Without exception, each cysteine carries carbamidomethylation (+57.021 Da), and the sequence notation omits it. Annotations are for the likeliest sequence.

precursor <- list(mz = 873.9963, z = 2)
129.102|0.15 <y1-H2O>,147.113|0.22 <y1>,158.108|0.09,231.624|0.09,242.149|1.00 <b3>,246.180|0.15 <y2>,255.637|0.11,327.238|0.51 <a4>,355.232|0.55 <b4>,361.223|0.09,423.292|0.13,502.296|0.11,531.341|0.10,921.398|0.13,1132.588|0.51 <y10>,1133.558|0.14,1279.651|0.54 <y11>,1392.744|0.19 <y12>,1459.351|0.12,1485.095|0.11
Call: AGLILFGNDDKMLLVK (90%)
Theoretical neutral mass: 1745.9750 Da; Error: +1.8 ppm; Bond coverage: 6 of 15; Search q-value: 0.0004; Taxon: Homo sapiens; Order not fixed by the main ion series: A1-L3, G7-L14

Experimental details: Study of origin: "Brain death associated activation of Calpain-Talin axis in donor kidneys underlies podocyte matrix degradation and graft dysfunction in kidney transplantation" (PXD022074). Sample species: Homo sapiens. The peptides come from proteins digested with trypsin. Acquisition instrument: Q Exactive HF.